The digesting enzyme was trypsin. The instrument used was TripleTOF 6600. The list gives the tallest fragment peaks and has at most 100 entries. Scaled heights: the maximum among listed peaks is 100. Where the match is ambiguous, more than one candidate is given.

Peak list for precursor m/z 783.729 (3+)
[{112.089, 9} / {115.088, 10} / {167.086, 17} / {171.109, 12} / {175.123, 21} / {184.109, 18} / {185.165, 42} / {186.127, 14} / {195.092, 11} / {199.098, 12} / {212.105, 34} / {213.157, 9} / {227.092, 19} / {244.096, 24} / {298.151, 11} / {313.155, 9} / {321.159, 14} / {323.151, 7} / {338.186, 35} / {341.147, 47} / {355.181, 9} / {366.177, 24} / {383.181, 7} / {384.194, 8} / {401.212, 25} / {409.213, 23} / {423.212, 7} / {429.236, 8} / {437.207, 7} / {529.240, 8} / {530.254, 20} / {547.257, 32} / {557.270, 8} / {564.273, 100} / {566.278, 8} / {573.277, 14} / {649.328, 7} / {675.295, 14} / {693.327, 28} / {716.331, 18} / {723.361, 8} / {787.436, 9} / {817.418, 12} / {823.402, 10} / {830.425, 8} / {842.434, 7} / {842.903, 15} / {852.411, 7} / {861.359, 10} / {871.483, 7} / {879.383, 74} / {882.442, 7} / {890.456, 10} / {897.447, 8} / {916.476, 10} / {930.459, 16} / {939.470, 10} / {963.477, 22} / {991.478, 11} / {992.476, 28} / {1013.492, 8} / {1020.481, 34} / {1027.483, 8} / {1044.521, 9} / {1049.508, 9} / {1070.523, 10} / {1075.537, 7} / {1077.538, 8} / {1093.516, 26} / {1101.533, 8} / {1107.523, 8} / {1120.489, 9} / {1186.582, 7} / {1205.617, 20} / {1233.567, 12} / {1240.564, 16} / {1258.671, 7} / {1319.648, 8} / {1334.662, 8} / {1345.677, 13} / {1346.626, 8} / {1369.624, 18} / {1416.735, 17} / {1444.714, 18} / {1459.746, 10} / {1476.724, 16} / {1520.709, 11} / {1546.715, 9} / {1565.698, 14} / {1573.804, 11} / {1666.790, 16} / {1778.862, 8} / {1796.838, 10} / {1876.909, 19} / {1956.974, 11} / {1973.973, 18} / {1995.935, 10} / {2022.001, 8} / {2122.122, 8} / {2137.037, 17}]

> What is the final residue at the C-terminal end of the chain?
Tyrosine, written Y.

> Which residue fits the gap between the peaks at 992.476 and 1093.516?
That is a gap of 101.040, so it matches threonine (T) (residue mass 101.048).

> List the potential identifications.
IVPNEITGREFTLGEEPERY
Estimated confidence: 99%

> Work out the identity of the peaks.
338.186 y(2); 564.273 y(4); 693.327 y(5); 879.383 y(7); 992.476 y(8); 1093.516 y(9); 547.257 y(9)^2; 1240.564 y(10); 1369.624 y(11); 963.477 y(16)^2; 1020.481 y(17)^2; 2137.037 y(18); 213.157 b(2); 321.159 y(2)-NH3; 861.359 y(7)-H2O; 1565.698 y(13)-NH3; 1666.790 y(14)-NH3; 1778.862 y(15)-H2O; 1075.537 b(19)-H2O^2; 185.165 a(2); 341.147 internal PNE